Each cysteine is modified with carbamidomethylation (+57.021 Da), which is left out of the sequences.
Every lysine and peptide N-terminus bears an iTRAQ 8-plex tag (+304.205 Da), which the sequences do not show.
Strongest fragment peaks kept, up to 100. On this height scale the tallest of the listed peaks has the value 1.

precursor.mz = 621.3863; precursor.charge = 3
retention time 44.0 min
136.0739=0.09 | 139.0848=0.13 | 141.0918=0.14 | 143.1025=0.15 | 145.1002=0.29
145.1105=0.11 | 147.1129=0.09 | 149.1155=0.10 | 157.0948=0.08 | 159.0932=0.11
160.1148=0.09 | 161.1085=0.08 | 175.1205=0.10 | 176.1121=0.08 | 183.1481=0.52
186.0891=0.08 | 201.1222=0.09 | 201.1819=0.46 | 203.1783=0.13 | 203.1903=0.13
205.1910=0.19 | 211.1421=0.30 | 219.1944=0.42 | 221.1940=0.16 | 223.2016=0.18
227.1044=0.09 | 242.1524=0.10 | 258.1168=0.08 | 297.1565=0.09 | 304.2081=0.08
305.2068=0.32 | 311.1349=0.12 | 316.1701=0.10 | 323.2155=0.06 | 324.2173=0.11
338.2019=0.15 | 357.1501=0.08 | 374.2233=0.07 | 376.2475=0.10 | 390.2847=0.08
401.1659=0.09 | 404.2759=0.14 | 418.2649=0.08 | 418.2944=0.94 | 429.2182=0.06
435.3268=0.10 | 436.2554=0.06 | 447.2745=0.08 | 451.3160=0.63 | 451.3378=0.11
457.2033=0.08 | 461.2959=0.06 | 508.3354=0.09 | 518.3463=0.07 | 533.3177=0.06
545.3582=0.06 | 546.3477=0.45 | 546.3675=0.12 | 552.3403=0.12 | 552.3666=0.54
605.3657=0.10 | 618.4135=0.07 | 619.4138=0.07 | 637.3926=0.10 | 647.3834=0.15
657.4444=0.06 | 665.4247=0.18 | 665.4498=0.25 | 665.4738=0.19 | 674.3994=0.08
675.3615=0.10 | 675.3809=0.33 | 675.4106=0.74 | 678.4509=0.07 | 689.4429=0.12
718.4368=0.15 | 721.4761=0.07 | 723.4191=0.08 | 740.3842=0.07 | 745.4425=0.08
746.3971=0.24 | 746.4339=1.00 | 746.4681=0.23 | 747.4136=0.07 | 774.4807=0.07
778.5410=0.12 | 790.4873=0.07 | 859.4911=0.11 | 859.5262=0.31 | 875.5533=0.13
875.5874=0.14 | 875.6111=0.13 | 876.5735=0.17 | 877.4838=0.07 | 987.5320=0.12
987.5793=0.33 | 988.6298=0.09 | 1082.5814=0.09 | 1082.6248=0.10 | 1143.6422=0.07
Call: LQEALQPILTK [99%]
Chemical formula: C71[13C]14H148N20[15N]2O23
Monoisotopic mass: 1861.1498 Da
Error: -6.8 ppm
Share of listed intensity explained: 34%
Cleavages seen: 10 of 10
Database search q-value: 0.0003
Observed mass: 1861.137 Da
Annotation:
| m/z | ion |
|---|---|
| 746.43 | b4 |
| 418.29 | b1 |
| 675.41 | b3 |
| 451.32 | y1 |
| 552.37 | y2 |
| 546.35 | b2 |
| 987.58 | b6 |
| 859.53 | b5 |
| 665.45 | y3 |
| 718.44 | a4 |
| 875.59 | y5 |
| 778.54 | y4 |
| 324.22 | y3-H2O²⁺ |

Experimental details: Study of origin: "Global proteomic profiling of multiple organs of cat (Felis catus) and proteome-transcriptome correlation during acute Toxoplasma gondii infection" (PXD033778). Sample from Felis catus. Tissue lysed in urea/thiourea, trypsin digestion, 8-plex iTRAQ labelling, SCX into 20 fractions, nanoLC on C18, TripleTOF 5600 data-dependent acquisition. Sample details: time: 7 days post-infection. Proteins were proteolysed with trypsin. Acquisition instrument: TripleTOF 5600.